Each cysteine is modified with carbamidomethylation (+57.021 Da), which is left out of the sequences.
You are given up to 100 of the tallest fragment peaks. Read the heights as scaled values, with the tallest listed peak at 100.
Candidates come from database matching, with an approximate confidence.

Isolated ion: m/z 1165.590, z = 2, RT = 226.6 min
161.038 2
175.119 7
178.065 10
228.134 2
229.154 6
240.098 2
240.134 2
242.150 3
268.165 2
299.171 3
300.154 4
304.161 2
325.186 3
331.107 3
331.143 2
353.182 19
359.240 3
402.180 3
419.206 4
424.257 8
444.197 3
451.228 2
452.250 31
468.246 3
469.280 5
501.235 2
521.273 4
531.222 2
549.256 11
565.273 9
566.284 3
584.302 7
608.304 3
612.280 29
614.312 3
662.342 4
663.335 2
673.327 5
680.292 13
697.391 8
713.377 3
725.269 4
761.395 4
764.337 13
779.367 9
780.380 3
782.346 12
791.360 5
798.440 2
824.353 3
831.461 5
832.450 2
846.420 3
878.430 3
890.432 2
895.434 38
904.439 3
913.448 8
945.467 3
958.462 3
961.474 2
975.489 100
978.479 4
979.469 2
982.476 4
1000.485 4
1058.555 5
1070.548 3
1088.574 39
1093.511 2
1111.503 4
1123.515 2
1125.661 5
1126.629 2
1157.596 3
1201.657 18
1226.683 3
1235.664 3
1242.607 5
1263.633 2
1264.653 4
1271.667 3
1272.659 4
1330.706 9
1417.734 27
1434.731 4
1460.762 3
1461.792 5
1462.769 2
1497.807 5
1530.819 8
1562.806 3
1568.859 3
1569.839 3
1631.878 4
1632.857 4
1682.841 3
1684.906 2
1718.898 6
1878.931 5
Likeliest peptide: (pyro)-QQLVCSTLSEILPVVDNFER
P(correct): 99%
Chemical formula: C102H164N26O34S
Monoisotopic mass: 2329.1624 Da
Explained intensity: 62%
Backbone bonds with an ion: 17 of 19
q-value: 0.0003
Measured neutral mass: 2329.165 Da
Order not shown by the fragments: Q1-Q2, V15-D16
Fragment annotation: 175.119 is y1; 240.098 is b2; 242.150 is int QL; 304.161 is y2; 325.186 is a3; 353.182 is b3; 424.257 is a4; 451.228 is y3; 452.250 is b4; 565.273 is y4; 612.280 is b5; 779.367 is y6; 782.346 is b7-H2O; 878.430 is y7; 895.434 is b8-H2O; 913.448 is b8; 958.462 is y8-NH3; 975.489 is y8; 982.476 is b9-H2O; 1000.485 is b9; 1088.574 is y9; 1111.503 is b10-H2O; 1201.657 is y10; 1242.607 is b11; 1330.706 is y11; 1417.734 is y12; 1434.731 is b13-H2O; 1530.819 is y13; 1631.878 is y14; 1632.857 is b15-H2O; 1718.898 is y15; 1878.931 is y16

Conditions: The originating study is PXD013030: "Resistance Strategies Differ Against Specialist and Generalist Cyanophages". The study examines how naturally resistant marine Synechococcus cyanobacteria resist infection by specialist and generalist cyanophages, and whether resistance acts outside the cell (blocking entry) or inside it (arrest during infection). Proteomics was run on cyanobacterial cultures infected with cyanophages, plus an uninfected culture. Sample details: organism: Synechococcus; treatment: cyanophage infection. The protease used was trypsin. Which instrument and fragmentation? Q Exactive and HCD.